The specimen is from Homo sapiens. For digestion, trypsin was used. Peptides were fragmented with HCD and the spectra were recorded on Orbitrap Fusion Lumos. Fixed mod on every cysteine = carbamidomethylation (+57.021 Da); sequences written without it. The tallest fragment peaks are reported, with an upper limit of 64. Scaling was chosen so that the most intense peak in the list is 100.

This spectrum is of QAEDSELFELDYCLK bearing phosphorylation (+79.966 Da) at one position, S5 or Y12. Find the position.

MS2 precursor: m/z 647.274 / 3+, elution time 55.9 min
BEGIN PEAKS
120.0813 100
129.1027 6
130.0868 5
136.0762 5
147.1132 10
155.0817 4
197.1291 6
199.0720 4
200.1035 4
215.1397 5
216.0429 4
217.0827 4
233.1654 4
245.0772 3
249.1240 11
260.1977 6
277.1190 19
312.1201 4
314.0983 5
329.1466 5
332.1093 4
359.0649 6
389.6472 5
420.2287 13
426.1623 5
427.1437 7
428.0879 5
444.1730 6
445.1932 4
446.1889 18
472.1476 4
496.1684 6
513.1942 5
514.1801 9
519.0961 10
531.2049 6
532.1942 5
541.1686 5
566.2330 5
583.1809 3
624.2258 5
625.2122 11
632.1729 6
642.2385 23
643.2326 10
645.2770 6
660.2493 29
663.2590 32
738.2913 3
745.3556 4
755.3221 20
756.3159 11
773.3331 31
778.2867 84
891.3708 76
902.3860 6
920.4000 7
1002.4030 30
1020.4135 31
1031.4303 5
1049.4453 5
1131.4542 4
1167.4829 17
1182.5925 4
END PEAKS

The location is Y12: QAEDSELFELDY(+79.97)CLK. There is a fit between y4 at 663.2590, y5 at 778.2867 and y6 at 891.3708 and Y12, and none between y4 at 663.2590, y5 at 778.2867 and y6 at 891.3708 and S5.

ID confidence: high
What each peak is: 147.1132 (y1 +K) | 260.1977 (y2 +L) | 420.2287 (y3 +C) | 663.2590 (y4 +Y(+79.97)) | 778.2867 (y5 +D) | 389.6472 (y5^2) | 891.3708 (y6 +L) | 446.1889 (y6^2) | 1020.4135 (y7 +E) | 1167.4829 (y8 +F) | 200.1035 (b2 +QA) | 329.1466 (b3 +E) | 444.1730 (b4 +D) | 531.2049 (b5 +S) | 660.2493 (b6 +E) | 773.3331 (b7 +L) | 920.4000 (b8 +F) | 1049.4453 (b9 +E) | 129.1027 (y1-18) | 130.0868 (y1-17) | 1002.4030 (y7-18) | 312.1201 (b3-17) | 426.1623 (b4-18) | 427.1437 (b4-17) | 513.1942 (b5-18) | 514.1801 (b5-17) | 642.2385 (b6-18) | 755.3221 (b7-18) | 902.3860 (b8-18) | 1031.4303 (b9-18) | 199.0720 (int(SE-18)) | 217.0827 (int(SE)) | 245.0772 (int(ED)) | 249.1240 (int(FE-28)) | 277.1190 (int(FE)) | 314.0983 (int(EDS-18)) | 332.1093 (int(EDS)) | 359.0649 (int(DY(+79.97))) | 445.1932 (int(DSEL)) | 472.1476 (int(LDY(+79.97))) | 519.0961 (int(DY(+79.97)C)) | 120.0813 (F immonium) | 136.0762 (Y immonium) | 216.0429 (Y(ph) immonium)